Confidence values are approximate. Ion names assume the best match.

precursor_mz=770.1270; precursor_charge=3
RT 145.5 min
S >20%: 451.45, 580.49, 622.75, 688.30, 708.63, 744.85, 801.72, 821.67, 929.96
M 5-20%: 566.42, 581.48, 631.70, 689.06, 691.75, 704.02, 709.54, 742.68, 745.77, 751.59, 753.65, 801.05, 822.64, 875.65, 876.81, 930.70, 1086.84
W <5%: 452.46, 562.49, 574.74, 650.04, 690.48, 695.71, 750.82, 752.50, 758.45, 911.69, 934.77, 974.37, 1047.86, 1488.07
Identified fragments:
451.45,y(1)
452.46,y(1) isotope
562.49,y(2)-H2O
580.49,y(2)
581.48,y(2) isotope
622.75,b(10)-H2O++
631.70,b(10)++
688.30,b(11)++
690.48,y(3)-H2O
708.63,y(3)
709.54,y(3) isotope
744.85,b(12)++
801.05,b(13)++
821.67,y(4)
822.64,y(4) isotope
875.65,b(6)
929.96,b(15)++
934.77,y(5)
1047.86,y(6)
1488.07,b(12)
Leading candidate: (+304.21)-AGIDTIGESILILQEK(+304.21)
Match confidence: secure
Elemental formula: C91[13C]14H180N20[15N]4O32; Theoretical neutral mass: 2307.3547 Da; Precursor mass error: +2.0 ppm; Protein: Helicase POLQ-like (HELQ, Q8TDG4); Taxon: Homo sapiens

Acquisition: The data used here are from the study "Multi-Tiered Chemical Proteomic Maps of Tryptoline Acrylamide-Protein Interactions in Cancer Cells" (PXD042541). The biological material was derived from Homo sapiens. Sample details: strain: Ramos; material: cells. Enzymatic digestion was performed using trypsin. The technique used to fragment the peptides was CID. Expect fragment mass errors of up to 0.5 m/z.